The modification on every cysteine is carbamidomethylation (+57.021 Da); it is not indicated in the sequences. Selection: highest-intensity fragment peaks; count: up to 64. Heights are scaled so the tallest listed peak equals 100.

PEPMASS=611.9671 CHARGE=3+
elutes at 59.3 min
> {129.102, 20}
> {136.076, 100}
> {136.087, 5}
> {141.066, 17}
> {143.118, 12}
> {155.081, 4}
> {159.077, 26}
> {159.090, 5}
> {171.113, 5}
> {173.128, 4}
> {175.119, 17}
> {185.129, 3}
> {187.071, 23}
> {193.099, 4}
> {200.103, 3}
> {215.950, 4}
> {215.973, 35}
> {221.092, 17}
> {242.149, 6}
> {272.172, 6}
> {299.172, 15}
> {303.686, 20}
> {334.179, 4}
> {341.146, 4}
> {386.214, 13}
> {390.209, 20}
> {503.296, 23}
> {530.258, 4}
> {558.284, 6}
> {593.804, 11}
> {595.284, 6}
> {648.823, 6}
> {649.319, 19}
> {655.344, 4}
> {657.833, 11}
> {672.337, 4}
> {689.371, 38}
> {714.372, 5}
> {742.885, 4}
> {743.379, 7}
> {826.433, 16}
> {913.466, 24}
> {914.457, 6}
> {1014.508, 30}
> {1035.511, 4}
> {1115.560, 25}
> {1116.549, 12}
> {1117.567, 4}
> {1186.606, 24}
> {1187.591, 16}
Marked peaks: 136.076: Y immonium, 689.371: y5, 1014.508: y8, 159.077: a2, 1115.560: y9, 913.466: y7, 1186.606: y10, 187.071: b2, 503.296: y4, 390.209: y3, 649.319: y11-NH3++, 175.119: y1, 221.092: int. YG, 826.433: y6, 299.172: int. GLQ, 143.118: int. GL-CO, 657.833: y11++, 593.804: y10++, 558.284: y9++, 648.823: y11-H2O++, 242.149: int. LQ, 159.090: W immonium, 714.372: y12++, 171.113: int. GL, 742.885: y13++, 193.099: int. YG-CO, 672.337: y5-NH3, 334.179: int. YGL, 200.103: int. QA
Interpretation: GEYGLQATTSHWITNR
Estimated confidence: very high
Chemical formula: C80H120N24O26; Calculated monoisotopic mass: 1832.8806 Da; Precursor error: -0.6 ppm; Protein: Large ribosomal subunit protein uL16 (rplP, Q8DS20); Protein positions: 30-45; Taxon: Streptococcus mutans; Specificity: one end was not made by the enzyme; Residues the ladder does not order: G1-E2, T14-N15

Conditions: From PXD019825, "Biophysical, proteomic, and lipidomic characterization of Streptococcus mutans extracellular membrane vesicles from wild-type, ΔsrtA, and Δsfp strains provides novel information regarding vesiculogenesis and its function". Organism of origin: Streptococcus mutans serotype C. The sample: material: cytoplasmic membrane; medium: Terleckyj defined medium; genotype: wild type. Enzyme: trypsin. What were the spectra measured on? Q Exactive HF.